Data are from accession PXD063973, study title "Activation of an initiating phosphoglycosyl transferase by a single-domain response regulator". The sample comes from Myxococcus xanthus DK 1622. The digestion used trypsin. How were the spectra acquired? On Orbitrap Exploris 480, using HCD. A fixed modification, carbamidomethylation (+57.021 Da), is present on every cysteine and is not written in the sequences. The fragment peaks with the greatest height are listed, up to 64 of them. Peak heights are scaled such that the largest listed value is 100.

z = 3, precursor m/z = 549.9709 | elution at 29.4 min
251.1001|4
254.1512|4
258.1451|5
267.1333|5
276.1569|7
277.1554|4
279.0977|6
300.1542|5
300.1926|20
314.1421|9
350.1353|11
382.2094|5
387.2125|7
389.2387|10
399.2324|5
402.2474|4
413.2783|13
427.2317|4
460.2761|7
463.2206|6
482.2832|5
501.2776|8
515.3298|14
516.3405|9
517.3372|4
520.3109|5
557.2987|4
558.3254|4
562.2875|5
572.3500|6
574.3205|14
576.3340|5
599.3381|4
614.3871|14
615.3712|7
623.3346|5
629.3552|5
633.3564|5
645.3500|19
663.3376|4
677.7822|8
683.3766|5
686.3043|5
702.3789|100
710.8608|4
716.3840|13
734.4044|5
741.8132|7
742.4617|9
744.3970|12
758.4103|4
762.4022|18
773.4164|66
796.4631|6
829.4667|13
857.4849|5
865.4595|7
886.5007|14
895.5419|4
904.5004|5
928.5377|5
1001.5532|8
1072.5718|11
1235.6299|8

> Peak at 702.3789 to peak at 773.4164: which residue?
The distance between the peaks is 71.0375, which fits the residue mass of alanine (A), 71.0371.

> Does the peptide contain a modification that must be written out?
No, none to report.

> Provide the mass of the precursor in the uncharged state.
M = (m/z − 1.00728) × 3 = 1646.891 Da.

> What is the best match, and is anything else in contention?
1. TVVLYGELAGANALEK (near certain)

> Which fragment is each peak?
y2-H2O at 258.1451; y2 at 276.1569; int(LY) at 277.1554; int(GEL) at 300.1542; b3 at 300.1926; int(YGE) at 350.1353; y8 2+ at 387.2125; y3 at 389.2387; b4 at 413.2783; y4 at 460.2761; int(LYGE) at 463.2206; y5-NH3 at 557.2987; b5-H2O at 558.3254; y5 at 574.3205; b5 at 576.3340; b6 at 633.3564; y6 at 645.3500; y7 at 702.3789; a7 at 734.4044; b7-H2O at 744.3970; b7 at 762.4022; y8 at 773.4164; b8-H2O at 857.4849; y9 at 886.5007; y11 at 1072.5718; y12 at 1235.6299
Looks chimeric with: YDVTNEVLSFGIHR/3 at m/z 550.61, with b2 at 279.0977; y4 at 482.2832; y5 at 629.3552; y6 at 716.3840; y7 at 829.4667; y8 at 928.5377